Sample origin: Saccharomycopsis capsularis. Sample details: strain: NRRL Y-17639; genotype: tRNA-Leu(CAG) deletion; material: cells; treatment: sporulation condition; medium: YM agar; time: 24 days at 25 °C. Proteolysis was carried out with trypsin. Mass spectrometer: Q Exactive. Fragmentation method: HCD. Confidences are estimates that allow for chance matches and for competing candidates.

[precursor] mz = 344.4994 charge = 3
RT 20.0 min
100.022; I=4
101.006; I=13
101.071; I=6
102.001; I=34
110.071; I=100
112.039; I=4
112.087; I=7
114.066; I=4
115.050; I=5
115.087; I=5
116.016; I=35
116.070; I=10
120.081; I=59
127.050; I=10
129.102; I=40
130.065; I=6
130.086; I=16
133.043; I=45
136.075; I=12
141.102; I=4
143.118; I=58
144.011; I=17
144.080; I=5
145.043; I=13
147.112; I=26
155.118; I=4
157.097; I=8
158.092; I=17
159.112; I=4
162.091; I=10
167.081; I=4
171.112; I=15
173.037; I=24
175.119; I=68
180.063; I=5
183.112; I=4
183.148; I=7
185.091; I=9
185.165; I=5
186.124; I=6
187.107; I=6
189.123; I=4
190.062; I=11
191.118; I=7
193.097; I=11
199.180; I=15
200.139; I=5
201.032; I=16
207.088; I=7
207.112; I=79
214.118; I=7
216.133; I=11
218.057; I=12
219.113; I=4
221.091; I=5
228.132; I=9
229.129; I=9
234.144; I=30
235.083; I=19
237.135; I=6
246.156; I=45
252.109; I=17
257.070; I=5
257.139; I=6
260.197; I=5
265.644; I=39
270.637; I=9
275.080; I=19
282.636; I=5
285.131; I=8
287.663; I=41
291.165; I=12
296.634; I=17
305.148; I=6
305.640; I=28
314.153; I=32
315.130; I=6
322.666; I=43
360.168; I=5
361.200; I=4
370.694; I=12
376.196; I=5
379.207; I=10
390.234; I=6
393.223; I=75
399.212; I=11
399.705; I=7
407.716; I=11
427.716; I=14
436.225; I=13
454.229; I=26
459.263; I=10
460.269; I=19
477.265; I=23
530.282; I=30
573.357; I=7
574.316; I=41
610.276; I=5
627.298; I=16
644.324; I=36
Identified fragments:
mz,ion
110.07,H immonium
393.22,y3
175.12,y1
120.08,F immonium
143.12,internal GI-CO
246.16,y2
133.04,a1
322.67,y5++
265.64,y4++
644.32,y5
314.15,y5-NH3++
530.28,y4
275.08,b3
252.11,internal NH
158.09,y1-NH3
627.30,y5-NH3
171.11,internal GI
427.72,y8-NH3++
436.23,y8++
218.06,b2
370.69,y6-NH3++
407.72,y7++
190.06,a2
379.21,y6++
229.13,y2-NH3
228.13,internal IN
285.13,internal HF
112.09,R-NH3 immonium
191.12,internal FA-CO
257.14,internal HF-CO
115.05,internal GG
376.20,y3-NH3
200.14,internal IN-CO
257.07,b3-H2O
219.11,internal FA
Peptide matches:
#1 C[+57.0215]GGINHFAR 0.99
Formula: C43H66N16O12S; Precursor error: -0.3 ppm; Explained intensity: 50%; Cleavages seen: 8 of 8; Order not fixed by the main ion series: none